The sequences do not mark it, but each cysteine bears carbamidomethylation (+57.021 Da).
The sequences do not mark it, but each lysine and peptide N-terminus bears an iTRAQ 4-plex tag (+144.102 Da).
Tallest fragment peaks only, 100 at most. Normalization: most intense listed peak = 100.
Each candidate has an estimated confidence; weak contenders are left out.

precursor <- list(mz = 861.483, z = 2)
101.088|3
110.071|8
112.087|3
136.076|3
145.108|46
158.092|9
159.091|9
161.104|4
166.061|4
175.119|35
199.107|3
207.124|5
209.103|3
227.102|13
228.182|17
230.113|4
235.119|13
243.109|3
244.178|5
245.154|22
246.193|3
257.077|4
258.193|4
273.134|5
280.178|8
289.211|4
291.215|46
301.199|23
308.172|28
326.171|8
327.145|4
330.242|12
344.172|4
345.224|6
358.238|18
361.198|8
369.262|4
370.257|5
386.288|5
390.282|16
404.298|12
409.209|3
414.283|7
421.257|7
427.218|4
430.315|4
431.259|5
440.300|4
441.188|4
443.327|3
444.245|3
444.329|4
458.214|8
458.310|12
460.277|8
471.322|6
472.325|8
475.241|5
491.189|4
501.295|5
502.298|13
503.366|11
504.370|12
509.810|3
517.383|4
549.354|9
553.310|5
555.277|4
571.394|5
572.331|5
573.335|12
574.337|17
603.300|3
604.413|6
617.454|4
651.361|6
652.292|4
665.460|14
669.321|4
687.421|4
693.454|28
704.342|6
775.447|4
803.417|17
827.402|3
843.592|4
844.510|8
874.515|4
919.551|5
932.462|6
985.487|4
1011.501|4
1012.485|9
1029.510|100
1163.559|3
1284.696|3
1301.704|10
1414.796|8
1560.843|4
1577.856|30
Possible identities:
  YLKPEVTQNWR (prob. 0.99)
Chemical formula: C74[13C]6H124N20[15N]2O20; Calculated mass: 1720.9504 Da; Bonds covered: 10 of 10; Protein's organism: Mus musculus; Precursor neutral mass: 1720.951 Da
Matched peaks:
  1029.510 y8
  145.108 whole tag
  175.119 y1
  308.172 b1
  693.454 b3
  803.417 y6
  665.460 a3
  1301.704 y9
  159.091 imm(W)
  1012.485 y8-NH3
  158.092 y1-NH3
  361.198 y2
  1414.796 y10
  458.214 y3-NH3
  326.171 internal PEV
  280.178 a1
  460.277 b5++
  421.257 b2
  651.361 y9++
  932.462 y7
  704.342 y5
  919.551 b5
  501.295 b6-NH3++
  475.241 y3
  555.277 internal PEVTQ
  344.172 y2-NH3
  669.321 internal PEVTQN
  1011.501 y8-H2O
  427.218 internal PEVT
  1284.696 y9-NH3
  112.087 imm(R-NH3)
  136.076 imm(Y)
  509.810 b6++
  603.300 y4

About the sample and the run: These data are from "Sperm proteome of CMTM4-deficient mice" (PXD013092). The sample was sourced from Mus musculus. Pooled sperm proteins reduced with DTT, alkylated with iodoacetamide, trypsin digested overnight, iTRAQ labelled; analysed on a Q Exactive. Experimental condition: material: sperm; itraq mix: Cmtm4 knockout and wild type. The digest was prepared with trypsin. For these measurements the instrument was Q Exactive.